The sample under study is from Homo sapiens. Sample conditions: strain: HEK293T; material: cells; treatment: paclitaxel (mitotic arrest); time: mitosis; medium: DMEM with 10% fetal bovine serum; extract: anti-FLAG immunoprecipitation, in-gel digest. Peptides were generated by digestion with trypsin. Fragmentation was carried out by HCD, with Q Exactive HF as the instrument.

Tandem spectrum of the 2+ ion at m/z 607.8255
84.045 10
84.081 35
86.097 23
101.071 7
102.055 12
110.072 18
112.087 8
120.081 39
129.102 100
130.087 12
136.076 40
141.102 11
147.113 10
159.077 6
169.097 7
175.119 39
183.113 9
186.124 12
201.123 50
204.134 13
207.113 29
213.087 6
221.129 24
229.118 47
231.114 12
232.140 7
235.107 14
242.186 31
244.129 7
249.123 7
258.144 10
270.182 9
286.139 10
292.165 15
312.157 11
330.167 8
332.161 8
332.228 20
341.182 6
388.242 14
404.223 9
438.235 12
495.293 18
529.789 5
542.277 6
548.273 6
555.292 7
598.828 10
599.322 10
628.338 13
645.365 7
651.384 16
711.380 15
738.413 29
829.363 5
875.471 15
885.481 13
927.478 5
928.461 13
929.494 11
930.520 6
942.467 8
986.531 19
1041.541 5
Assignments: 84.045 = immonium E-H2O, 84.081 = immonium K-NH3, 102.055 = immonium E, 120.081 = immonium F, 129.102 = y1-H2O, 130.087 = y1-NH3, 136.076 = immonium Y, 147.113 = y1, 201.123 = a2, 229.118 = b2, 244.129 = internal SGV, 312.157 = b3-H2O, 330.167 = b3, 332.228 = y2, 495.293 = y3, 598.828 = parent-H2O^2, 651.384 = y5, 738.413 = y6, 885.481 = y7, 986.531 = y8
Likeliest peptide: VETFSGVYK[Carbamidomethyl]K
Conf.: likely, 75%